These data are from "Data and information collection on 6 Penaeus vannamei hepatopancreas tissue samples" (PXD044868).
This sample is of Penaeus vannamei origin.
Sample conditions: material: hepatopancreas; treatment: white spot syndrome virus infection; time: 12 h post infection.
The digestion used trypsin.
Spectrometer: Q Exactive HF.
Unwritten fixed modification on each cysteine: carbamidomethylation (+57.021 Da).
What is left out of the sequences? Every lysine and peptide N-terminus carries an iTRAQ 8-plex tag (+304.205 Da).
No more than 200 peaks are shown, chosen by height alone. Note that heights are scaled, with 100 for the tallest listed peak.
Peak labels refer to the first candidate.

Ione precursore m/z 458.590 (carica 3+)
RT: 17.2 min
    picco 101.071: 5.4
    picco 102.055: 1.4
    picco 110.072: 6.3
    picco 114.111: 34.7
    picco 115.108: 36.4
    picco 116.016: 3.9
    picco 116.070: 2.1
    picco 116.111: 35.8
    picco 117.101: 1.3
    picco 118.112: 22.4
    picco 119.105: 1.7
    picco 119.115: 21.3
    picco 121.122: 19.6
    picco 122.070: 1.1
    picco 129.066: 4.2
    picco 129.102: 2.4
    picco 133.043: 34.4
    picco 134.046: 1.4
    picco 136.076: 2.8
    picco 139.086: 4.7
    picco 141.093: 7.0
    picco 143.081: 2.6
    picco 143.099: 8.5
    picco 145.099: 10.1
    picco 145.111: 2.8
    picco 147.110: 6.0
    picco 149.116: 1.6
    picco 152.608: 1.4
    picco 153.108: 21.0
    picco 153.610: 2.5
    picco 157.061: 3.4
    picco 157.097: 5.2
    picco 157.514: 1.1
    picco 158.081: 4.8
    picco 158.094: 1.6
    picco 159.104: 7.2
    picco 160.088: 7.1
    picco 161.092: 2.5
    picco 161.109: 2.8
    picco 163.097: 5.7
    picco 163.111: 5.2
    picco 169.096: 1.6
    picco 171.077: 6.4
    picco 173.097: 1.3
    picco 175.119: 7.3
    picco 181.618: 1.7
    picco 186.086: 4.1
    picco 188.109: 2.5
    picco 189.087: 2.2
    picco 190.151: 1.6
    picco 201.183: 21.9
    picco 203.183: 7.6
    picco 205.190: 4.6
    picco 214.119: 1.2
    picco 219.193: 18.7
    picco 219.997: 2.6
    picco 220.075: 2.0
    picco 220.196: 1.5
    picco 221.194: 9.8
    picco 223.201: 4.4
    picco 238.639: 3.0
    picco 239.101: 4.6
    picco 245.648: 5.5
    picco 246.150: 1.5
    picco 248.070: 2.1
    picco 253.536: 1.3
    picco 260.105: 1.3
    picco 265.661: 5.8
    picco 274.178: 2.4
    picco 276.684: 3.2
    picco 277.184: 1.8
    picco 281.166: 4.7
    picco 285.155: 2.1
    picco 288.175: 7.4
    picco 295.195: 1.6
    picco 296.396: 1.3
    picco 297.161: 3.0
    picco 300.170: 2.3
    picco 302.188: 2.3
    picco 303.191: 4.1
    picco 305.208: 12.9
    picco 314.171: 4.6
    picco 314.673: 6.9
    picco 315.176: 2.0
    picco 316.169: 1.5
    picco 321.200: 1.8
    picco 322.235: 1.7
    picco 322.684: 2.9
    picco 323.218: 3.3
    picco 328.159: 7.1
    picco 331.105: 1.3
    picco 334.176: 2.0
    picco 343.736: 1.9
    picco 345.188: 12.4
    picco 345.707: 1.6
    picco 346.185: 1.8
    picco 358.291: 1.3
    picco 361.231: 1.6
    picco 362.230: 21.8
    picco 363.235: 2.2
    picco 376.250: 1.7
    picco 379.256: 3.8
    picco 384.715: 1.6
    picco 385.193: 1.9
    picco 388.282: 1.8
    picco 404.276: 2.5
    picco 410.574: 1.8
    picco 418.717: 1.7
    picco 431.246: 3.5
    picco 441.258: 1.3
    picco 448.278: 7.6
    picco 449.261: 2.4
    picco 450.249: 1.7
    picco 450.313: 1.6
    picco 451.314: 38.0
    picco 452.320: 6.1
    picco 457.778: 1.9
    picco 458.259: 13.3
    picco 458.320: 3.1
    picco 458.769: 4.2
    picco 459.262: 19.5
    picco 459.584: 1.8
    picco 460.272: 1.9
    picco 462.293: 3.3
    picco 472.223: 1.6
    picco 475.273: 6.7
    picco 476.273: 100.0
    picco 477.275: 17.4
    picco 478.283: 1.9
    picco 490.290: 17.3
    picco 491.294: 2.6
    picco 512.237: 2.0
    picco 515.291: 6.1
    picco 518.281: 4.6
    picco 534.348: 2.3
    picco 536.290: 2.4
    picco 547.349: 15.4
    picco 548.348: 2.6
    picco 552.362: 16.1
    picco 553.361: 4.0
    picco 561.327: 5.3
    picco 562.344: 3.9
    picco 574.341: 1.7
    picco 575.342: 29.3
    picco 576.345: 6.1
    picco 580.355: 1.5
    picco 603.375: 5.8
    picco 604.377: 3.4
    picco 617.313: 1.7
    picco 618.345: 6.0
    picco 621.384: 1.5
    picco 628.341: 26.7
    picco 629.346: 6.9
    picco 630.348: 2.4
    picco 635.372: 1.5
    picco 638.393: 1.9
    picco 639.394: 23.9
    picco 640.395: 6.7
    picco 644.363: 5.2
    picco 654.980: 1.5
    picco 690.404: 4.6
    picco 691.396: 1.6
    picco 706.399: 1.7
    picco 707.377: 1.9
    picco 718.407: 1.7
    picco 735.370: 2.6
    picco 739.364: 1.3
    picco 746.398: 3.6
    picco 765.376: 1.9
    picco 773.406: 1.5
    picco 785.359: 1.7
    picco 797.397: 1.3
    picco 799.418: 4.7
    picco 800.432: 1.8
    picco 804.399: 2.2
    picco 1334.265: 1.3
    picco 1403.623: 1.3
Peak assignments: 114.11 is reporter ion; 115.11 is reporter ion; 116.11 is reporter ion; 117.10 is reporter ion; 118.11 is reporter ion; 119.11 is reporter ion; 119.12 is reporter ion; 121.12 is reporter ion; 133.04 is Imm-C(cam); 134.05 is Imm-C(cam) M+1; 276.68 is y2^2; 277.18 is y2^2 M+1; 300.17 is y5^3; 305.21 is intact tag; 362.23 is b1; 363.24 is b1 M+1; 448.28 is a2; 451.31 is y1; 452.32 is y1 M+1; 476.27 is b2; 477.28 is b2 M+1; 534.35 is y2-18; 547.35 is a3; 548.35 is a3 M+1; 552.36 is y2; 553.36 is y2 M+1; 575.34 is b3; 576.35 is b3 M+1; 621.38 is y3-18; 639.39 is y3; 640.40 is y3 M+1; 707.38 is a4; 735.37 is b4; 799.42 is y4; 804.40 is b5-18
What it could be:
#1 GNVCSTK: near certain
Modifications: only the fixed ones
Chemical formula: C43[13C]14H100N16[15N]2O18S
Species: Penaeus vannamei
Neutral mass: 1372.748 Da